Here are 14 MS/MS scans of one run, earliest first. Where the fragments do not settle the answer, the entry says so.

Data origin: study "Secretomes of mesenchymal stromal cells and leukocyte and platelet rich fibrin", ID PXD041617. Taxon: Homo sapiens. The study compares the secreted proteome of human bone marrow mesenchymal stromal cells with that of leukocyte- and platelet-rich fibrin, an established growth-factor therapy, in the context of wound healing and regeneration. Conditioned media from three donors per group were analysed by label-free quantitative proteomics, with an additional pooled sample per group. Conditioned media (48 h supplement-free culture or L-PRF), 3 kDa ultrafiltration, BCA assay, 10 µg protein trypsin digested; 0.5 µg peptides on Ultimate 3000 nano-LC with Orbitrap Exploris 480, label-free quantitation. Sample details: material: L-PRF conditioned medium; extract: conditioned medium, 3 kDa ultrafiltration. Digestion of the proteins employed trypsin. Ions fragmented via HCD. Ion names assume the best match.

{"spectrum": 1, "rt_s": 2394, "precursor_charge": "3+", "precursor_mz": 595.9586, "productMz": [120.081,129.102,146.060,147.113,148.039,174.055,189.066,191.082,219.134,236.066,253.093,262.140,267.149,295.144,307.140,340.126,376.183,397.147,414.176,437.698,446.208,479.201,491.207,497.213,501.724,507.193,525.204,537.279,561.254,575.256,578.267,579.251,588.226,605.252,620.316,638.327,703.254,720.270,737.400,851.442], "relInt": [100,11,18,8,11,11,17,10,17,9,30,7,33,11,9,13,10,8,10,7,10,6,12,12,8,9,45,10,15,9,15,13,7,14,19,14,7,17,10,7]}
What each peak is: 620.316 (y6); 219.134 (y2); 638.327 (b6); 737.400 (b7); 537.279 (b5); 575.256 (b11-NH3 2+); 851.442 (b8)
Proposed peptide: HQGTITVNEEGTQATTV (prob. 0.85)
Mods: none
Calculated mass: 1784.8541 Da
Bond coverage: 6 of 16
Organism: Homo sapiens

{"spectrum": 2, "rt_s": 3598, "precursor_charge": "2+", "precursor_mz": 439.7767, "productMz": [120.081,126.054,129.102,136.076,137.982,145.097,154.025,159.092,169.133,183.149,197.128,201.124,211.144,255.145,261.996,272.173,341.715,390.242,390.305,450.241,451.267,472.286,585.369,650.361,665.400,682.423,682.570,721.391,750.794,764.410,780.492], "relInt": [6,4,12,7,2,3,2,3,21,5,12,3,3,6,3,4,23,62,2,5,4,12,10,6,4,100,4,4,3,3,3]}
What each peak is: 682.423 (y6); 341.715 (y6 2+); 169.133 (a2); 197.128 (b2); 585.369 (y5); 255.145 (y2-NH3); 183.149 (internal LP-CO); 665.400 (y6-NH3); 272.173 (y2); 211.144 (internal LP); 201.124 (internal SL)
Proposed peptide: PVPSLLPR (prob. 0.50)

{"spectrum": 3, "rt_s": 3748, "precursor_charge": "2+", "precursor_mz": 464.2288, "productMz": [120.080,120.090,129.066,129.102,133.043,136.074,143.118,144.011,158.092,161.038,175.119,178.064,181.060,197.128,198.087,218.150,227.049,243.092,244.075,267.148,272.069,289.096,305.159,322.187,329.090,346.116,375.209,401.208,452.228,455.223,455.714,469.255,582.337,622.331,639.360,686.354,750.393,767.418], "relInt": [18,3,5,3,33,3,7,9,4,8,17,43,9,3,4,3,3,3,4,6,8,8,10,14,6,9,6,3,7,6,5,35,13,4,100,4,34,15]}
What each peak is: 639.360 (y5); 469.255 (y3); 750.393 (y6-NH3); 133.043 (a1); 120.080 (imm F); 175.119 (y1); 767.418 (y6); 322.187 (y2); 582.337 (y4); 305.159 (y2-NH3); 346.116 (b3); 289.096 (b2); 272.069 (b2-NH3); 452.228 (y3-NH3); 455.223 (prec-H2O 2+); 329.090 (b3-NH3); 455.714 (prec-NH3 2+); 158.092 (y1-NH3); 622.331 (y5-NH3)
Proposed peptide: C(cam)QGLFFR (prob. 0.99)
Mods: carbamidomethylation on C1
Calculated mass: 926.4433 Da
Bond coverage: 6 of 6
Organism: Homo sapiens

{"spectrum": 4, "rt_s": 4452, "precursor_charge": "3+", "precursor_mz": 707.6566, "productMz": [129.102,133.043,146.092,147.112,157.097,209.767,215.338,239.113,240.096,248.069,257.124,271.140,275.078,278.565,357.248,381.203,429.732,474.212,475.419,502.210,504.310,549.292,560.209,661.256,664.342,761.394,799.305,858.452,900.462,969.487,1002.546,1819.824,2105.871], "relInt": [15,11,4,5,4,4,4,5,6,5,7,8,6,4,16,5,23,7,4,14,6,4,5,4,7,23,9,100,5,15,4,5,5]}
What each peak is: 858.452 (y7); 429.732 (y7 2+); 761.394 (y6); 357.248 (y3); 969.487 (y8-NH3); 129.102 (a2); 502.210 (internal PPC(cam)F); 133.043 (imm C(cam)); 271.140 (b3); 257.124 (internal QQ); 664.342 (y5); 504.310 (y4); 275.078 (internal NC(cam)); 248.069 (internal SC(cam)); 147.112 (y1); 381.203 (y6 2+); 560.209 (b5); 157.097 (b2); 661.256 (b6)
Proposed peptide: GVNC(cam)ETSC(cam)VQQPPC(cam)FPLK (prob. 0.99)
Mods: carbamidomethylation on C4, carbamidomethylation on C8 and carbamidomethylation on C14
Calculated mass: 2119.9489 Da
Bond coverage: 10 of 17
Organism: Homo sapiens

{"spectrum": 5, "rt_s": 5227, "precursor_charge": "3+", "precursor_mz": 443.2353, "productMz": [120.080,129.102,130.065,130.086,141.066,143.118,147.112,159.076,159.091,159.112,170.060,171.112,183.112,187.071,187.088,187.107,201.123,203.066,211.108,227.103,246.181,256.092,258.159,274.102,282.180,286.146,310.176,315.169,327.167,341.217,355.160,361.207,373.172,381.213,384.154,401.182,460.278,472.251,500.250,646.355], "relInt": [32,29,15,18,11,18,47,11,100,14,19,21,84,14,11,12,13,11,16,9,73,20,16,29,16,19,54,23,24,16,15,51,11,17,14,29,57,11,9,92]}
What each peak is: 159.091 (imm W); 646.355 (y5); 183.112 (a2); 246.181 (y2); 460.278 (y4); 310.176 (b3); 361.207 (y3); 147.112 (y1); 274.102 (internal ADS); 401.182 (internal WVD); 129.102 (y1-H2O); 315.169 (y5-NH3 2+); 171.112 (internal VA); 256.092 (internal ADS-H2O); 143.118 (internal VA-CO); 130.086 (y1-NH3); 381.213 (b4); 211.108 (b2); 282.180 (a3); 159.112 (internal SV-CO); 187.071 (internal AD); 187.107 (internal SV); 373.172 (internal VADS); 159.076 (internal AD-CO); 203.066 (internal DS); 472.251 (internal SVWV); 500.250 (internal VWVD)
Proposed peptide: (pyro)-EVVADSVWVDVK (prob. 0.70)

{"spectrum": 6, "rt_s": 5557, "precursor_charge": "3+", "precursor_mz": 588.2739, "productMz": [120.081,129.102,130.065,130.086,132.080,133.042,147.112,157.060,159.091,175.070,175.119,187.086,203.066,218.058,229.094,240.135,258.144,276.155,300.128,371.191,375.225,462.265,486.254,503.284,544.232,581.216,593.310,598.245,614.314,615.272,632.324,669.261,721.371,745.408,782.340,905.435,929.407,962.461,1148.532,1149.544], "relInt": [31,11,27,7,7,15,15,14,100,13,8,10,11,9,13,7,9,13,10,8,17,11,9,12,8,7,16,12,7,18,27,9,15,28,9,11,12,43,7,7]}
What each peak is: 159.091 (imm W); 962.461 (y8); 745.408 (y6); 632.324 (y5); 615.272 (b6); 375.225 (y3); 147.112 (y1); 133.042 (imm C(cam)); 276.155 (y2); 175.070 (a2); 229.094 (internal NN); 598.245 (b6-NH3); 503.284 (y4); 203.066 (b2); 129.102 (y1-H2O); 905.435 (y7); 300.128 (internal NNA); 258.144 (y2-H2O); 218.058 (internal GC(cam)); 486.254 (y4-NH3); 371.191 (internal LEQ); 544.232 (b5); 130.086 (y1-NH3); 614.314 (y5-H2O); 1149.544 (y9 isotope); 1148.532 (y9)
Proposed peptide: SDINNAWGC(cam)LEQVEK (prob. 0.99)
Mods: carbamidomethylation on C9
Calculated mass: 1761.7992 Da
Bond coverage: 11 of 14
Organism: Homo sapiens

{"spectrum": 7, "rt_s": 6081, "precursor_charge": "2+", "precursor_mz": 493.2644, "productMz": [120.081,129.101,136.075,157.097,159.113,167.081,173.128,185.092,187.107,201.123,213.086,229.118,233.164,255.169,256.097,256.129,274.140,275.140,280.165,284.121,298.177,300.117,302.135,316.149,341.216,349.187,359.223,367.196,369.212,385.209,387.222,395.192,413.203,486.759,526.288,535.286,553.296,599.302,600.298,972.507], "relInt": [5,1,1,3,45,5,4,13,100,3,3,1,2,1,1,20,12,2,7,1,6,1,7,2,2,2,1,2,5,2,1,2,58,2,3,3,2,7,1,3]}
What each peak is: 187.107 (b2); 413.203 (internal PSLD); 159.113 (a2); 256.129 (b3-H2O); 185.092 (internal PS); 274.140 (b3); 280.165 (internal SLP-H2O); 599.302 (y6); 302.135 (y3); 298.177 (internal SLP); 369.212 (b4-H2O); 167.081 (internal PS-H2O); 173.128 (internal SL-CO); 157.097 (internal PS-CO); 201.123 (internal SL); 213.086 (internal DP); 316.149 (internal SLD); 553.296 (b6-H2O); 385.209 (internal SLPS); 229.118 (internal LD); 284.121 (y3-H2O); 387.222 (b4)
Proposed peptide: SVSLPSLDPA (prob. 0.70)

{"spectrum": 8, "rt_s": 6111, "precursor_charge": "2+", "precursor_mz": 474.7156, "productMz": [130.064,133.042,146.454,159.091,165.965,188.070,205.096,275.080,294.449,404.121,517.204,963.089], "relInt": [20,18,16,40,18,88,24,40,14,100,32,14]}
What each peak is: 404.121 (b3); 275.080 (b2); 159.091 (imm W); 517.204 (b4); 205.096 (y1); 133.042 (a1)
Proposed peptide: C(cam)NEIINW (prob. 0.98)
Mods: carbamidomethylation on C1
Calculated mass: 947.4171 Da
Bond coverage: 4 of 6
Organism: Homo sapiens

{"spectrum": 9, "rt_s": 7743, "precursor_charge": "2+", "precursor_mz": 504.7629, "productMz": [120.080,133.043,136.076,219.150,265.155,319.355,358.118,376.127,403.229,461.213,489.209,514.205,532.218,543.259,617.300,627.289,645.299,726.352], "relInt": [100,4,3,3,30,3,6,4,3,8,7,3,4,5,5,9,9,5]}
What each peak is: 120.080 (imm F); 265.155 (y2); 645.299 (b7); 627.289 (b7-H2O); 489.209 (b5); 358.118 (b4-H2O); 726.352 (b8-H2O); 133.043 (a1); 376.127 (b4)
Proposed peptide: C(cam)GTGIVGVFV (prob. 0.85)
Mods: carbamidomethylation on C1
Calculated mass: 1007.5110 Da
Bond coverage: 4 of 9
Organism: Homo sapiens

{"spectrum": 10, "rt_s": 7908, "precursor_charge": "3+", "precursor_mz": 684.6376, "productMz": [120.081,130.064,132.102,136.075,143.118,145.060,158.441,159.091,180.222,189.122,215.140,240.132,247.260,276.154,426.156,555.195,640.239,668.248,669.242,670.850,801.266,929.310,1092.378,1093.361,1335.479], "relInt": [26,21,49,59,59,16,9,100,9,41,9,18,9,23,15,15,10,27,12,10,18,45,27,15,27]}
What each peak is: 159.091 (imm W); 136.075 (imm Y); 132.102 (y1); 929.310 (b7); 189.122 (y2); 1092.378 (b8); 668.248 (b10 2+); 1335.479 (b10); 276.154 (y3); 801.266 (b6); 145.060 (internal GS); 426.156 (b3); 555.195 (b4)
Proposed peptide: C(cam)QHEMDQYWGIGSLASGI (prob. 0.99)
Mods: carbamidomethylation on C1
Calculated mass: 2050.8877 Da
Bond coverage: 9 of 17
Organism: Homo sapiens

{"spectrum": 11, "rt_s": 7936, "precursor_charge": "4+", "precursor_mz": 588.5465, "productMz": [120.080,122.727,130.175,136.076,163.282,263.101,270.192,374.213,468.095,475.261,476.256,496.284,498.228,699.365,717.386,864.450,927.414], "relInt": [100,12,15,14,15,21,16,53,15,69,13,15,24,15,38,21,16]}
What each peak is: 120.080 (imm F); 475.261 (y5); 374.213 (y4); 717.386 (y7); 498.228 (b10-H2O 2+); 864.450 (y8); 263.101 (internal FD); 270.192 (b2); 699.365 (y7-H2O); 496.284 (b4)
Proposed peptide: RIPESGGDNSVFDIFELTGAAR (prob. 0.90)
Mods: none
Calculated mass: 2350.1553 Da
Bond coverage: 6 of 21
Organism: Homo sapiens

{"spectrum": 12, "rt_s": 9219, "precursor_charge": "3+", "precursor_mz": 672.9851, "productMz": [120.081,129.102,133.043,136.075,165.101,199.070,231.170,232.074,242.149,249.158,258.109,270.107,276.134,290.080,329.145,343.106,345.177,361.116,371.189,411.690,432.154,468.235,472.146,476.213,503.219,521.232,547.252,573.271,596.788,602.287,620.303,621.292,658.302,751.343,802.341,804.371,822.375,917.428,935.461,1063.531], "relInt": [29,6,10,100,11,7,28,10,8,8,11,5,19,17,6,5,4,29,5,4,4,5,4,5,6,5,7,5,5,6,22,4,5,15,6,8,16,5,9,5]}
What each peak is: 136.075 (imm Y); 361.116 (internal EAC(cam)); 120.081 (imm F); 231.170 (y2); 620.303 (b6); 276.134 (b2); 290.080 (internal C(cam)E); 822.375 (b8); 751.343 (b7); 258.109 (internal QE); 232.074 (internal AC(cam)); 133.043 (imm C(cam)); 935.461 (b9); 804.371 (b8-H2O); 242.149 (internal LQ); 602.287 (b6-H2O); 329.145 (internal QEA); 503.219 (b5-H2O); 343.106 (internal EAC(cam)-H2O); 521.232 (b5); 371.189 (internal LQE); 1063.531 (b10); 432.154 (internal AC(cam)EA); 345.177 (internal SSAV)
Proposed peptide: FQSSAVMALQEAC(cam)EAYLV (prob. 0.90)
Mods: carbamidomethylation on C13
Calculated mass: 2015.9332 Da
Bond coverage: 8 of 17
Organism: Homo sapiens

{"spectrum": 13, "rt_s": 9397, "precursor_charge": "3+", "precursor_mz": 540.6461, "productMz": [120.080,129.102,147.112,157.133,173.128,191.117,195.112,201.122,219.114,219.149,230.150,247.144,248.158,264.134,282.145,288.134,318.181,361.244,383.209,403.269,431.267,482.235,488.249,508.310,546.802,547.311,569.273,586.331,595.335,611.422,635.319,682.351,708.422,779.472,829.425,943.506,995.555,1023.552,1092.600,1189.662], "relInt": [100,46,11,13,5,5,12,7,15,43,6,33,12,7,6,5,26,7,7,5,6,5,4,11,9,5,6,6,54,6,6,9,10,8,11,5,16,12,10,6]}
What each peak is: 120.080 (imm F); 595.335 (y11 2+); 129.102 (y1-H2O); 219.149 (a2); 247.144 (b2); 318.181 (b3); 995.555 (y9); 219.114 (internal FA); 248.158 (y2); 195.112 (internal PP); 147.112 (y1); 508.310 (y4); 1092.600 (y10); 708.422 (y6); 546.802 (y10 2+); 779.472 (y7); 201.122 (internal SI); 264.134 (internal PPS(-h2o)); 361.244 (y3); 569.273 (internal PPS(-h2o)FAS); 1189.662 (y11); 586.331 (y11-H2O 2+); 230.150 (y2-H2O); 431.267 (b4); 191.117 (internal FA-CO); 482.235 (internal PPS(-h2o)FA); 288.134 (internal S(-h2o)FA); 173.128 (internal SI-CO); 403.269 (a4)
Proposed peptide: VFAIPPS(-h2o)FASIFLTK (prob. 0.85)
Mods: dehydration on S7
Calculated mass: 1618.9123 Da
Bond coverage: 11 of 14

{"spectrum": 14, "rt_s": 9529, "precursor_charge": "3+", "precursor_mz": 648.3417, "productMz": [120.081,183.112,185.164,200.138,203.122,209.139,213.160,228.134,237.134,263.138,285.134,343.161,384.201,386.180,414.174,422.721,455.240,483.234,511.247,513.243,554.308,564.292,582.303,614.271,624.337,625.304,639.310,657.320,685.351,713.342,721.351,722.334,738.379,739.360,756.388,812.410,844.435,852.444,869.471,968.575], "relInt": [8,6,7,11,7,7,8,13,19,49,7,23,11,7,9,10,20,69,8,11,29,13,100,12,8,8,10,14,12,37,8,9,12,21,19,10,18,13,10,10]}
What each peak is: 582.303 (internal PTFHV); 483.234 (internal PTFH); 263.138 (y2); 343.161 (b3); 739.360 (b7-NH3); 756.388 (b7); 844.435 (y7); 657.320 (b6); 228.134 (b2); 852.444 (b8-NH3); 738.379 (b7-H2O); 384.201 (internal FHV); 200.138 (a2); 869.471 (b8); 422.721 (y7 2+); 639.310 (b6-H2O); 120.081 (imm F); 386.180 (internal TFH)
Proposed peptide: LNDLNSVLVMPTFHVPF (prob. 0.90)
Mods: none
Calculated mass: 1942.0023 Da
Bond coverage: 7 of 16
Organism: Homo sapiens